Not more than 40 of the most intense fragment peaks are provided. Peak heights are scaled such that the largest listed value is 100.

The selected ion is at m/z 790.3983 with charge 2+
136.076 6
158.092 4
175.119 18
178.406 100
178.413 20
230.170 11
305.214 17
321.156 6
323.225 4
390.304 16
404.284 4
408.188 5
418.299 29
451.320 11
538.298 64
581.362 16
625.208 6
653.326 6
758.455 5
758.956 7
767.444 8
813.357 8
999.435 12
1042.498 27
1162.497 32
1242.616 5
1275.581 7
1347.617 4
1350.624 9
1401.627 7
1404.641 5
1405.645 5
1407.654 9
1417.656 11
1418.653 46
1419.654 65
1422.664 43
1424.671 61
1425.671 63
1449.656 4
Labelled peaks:
m/z 175.119: y1 +R
m/z 538.298: y4 +LSY
m/z 653.326: y5 +D
m/z 813.357: y6 +C(+57.02)
m/z 999.435: y7 +W
m/z 1162.497: y8 +Y
m/z 418.299: b1 +(+304.21)-I
m/z 581.362: b2 +Y
m/z 767.444: b3 +W
m/z 1042.498: b5 +C(+57.02)D
m/z 1242.616: b7 +LS
m/z 158.092: y1-NH3
m/z 321.156: y2-NH3
m/z 408.188: y3-NH3
m/z 390.304: a1
m/z 625.208: internal YWC(+57.02)D
m/z 136.076: imm(Y)
m/z 305.214: cleaved tag
Proposed peptide: (+304.21)-IYWC(+57.02)DLSYR, 0.99
Chemical formula: C67[13C]7H107N15[15N]2O19S; Theoretical neutral mass: 1578.7825 Da; Mass error: -0.3 ppm; Intensity explained: 36%; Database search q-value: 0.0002; Source protein: Low-density lipoprotein receptor-related protein 8 (LRP8, Q14114); Species: Homo sapiens; Residues the ladder does not order: L6-S7

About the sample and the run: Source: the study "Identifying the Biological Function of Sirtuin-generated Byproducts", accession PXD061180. The sample material stems from Homo sapiens. Sample details: strain: HCT116; material: cell lysate; extract: soluble fraction after 48-58 °C heat gradient; multiplexed treatments: water control, O-acetyl-ADP-ribose, ADP-ribose, nicotinamide, NAD, AMP (1 mM each). The peptides result from digestion with trypsin. Fragment spectra were generated by HCD and measured on Orbitrap Fusion Lumos.